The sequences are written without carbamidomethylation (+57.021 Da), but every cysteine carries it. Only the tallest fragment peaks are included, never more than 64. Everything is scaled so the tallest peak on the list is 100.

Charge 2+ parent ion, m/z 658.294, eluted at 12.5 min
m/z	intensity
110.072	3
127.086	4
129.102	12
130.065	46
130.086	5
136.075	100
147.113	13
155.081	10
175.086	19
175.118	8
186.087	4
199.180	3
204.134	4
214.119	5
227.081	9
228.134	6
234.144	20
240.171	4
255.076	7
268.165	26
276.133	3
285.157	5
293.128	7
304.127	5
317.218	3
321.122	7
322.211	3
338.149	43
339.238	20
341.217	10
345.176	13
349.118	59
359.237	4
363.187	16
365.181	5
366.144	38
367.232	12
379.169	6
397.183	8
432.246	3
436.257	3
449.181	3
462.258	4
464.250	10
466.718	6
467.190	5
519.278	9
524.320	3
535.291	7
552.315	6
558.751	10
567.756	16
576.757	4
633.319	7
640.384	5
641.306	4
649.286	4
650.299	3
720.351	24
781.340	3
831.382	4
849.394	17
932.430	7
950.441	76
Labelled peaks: 147.113 -> y1+ +K | 234.144 -> y2+ +S | 363.187 -> y3+ +E | 462.258 -> y4+ +V | 519.278 -> y5+ +G | 633.319 -> y6+ +N | 720.351 -> y7+ +S | 849.394 -> y8+ +E | 950.441 -> y9+ +T | 576.757 -> y10++ +W(+15.99) | 366.144 -> b2+ +YW(+15.99) | 467.190 -> b3+ +T | 129.102 -> y1-H2O+ | 130.086 -> y1-NH3+ | 345.176 -> y3-H2O+ | 831.382 -> y8-H2O+ | 932.430 -> y9-H2O+ | 466.718 -> y9-H2O++ | 567.756 -> y10-H2O++ | 449.181 -> b3-H2O+ | 338.149 -> a2+ | 649.286 -> parent-H2O++ | 276.133 -> internal W(+15.99)T-CO | 304.127 -> internal W(+15.99)T | 136.075 -> immonium Y
Top candidate: YW(+15.99)TESNGVESK (probable, 90%)
Modified residues: oxidation on W2
Elemental formula: C57H82N14O22
Calculated monoisotopic mass: 1314.5728 Da
Backbone bonds with an ion: 10 of 10
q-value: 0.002
Protein: Maternal embryonic leucine zipper kinase (MELK, Q14680)
Protein positions: 396-406
Species: Homo sapiens
Neutral mass: 1314.573 Da
Stretches of unproven order: none

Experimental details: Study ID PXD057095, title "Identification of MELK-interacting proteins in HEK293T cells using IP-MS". Taxon: Homo sapiens. Recorded for this sample: strain: HEK293T; material: cell lysate; extract: anti-FLAG immunoprecipitate, 3×FLAG peptide eluate; time: 48 h after transfection. The protein sample was treated with trypsin for digestion. Peptides were fragmented with HCD and the spectra were recorded on Q Exactive HF.